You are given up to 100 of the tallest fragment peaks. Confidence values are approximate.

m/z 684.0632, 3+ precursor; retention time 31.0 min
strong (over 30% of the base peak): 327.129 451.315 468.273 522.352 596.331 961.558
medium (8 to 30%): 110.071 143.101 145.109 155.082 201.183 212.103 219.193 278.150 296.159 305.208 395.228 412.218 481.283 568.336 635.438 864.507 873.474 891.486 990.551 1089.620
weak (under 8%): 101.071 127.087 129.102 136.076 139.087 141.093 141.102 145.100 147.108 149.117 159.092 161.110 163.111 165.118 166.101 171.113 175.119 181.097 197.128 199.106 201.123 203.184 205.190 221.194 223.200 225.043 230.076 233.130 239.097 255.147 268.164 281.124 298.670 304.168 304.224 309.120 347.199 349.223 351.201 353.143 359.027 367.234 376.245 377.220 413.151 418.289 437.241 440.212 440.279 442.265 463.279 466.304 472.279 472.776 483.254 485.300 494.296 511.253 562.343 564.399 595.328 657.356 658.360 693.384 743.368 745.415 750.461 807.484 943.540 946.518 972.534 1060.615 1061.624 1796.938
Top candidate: (itraq8)-YQPPTVVPGGDLAK(itraq8)
Chance of being right: 99%
Mods: an iTRAQ 8-plex tag on the N-terminus and an iTRAQ 8-plex tag on K14 | Explained intensity: 69% | Order taken from the database: P4-T5
Ion assignments: 451.315 = y_1 | 522.352 = y_2 | 635.438 = y_3 | 750.461 = y_4 | 807.484 = y_5 | 864.507 = y_6 | 961.558 = y_7 | 481.283 = y_7^2+ | 1060.615 = y_8 | 468.273 = b_1 | 596.331 = b_2 | 693.384 = b_3 | 891.486 = b_5 | 990.551 = b_6 | 1089.620 = b_7 | 943.540 = y_7-18 | 472.279 = y_7-18^2+ | 873.474 = b_5-18 | 972.534 = b_6-18 | 440.279 = a_1 | 568.336 = a_2 | 1061.624 = a_7 | 127.087 = int(PG-28) | 155.082 = int(PG) | 171.113 = int(PT-28) | 181.097 = int(PT-18) | 197.128 = int(VP) | 199.106 = int(PT) | 201.123 = int(TV) | 212.103 = int(PGG) | 230.076 = int(GGD) | 278.150 = int(PPT-18) | 296.159 = int(PPT) | 327.129 = int(PGGD) | 395.228 = int(PPTV) | 440.212 = int(PGGDL) | 494.296 = int(PPTVV) | 101.071 = imm Q | 136.076 = imm Y | 305.208 = whole tag

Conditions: Protein cleavage by trypsin. Data acquired on Q Exactive.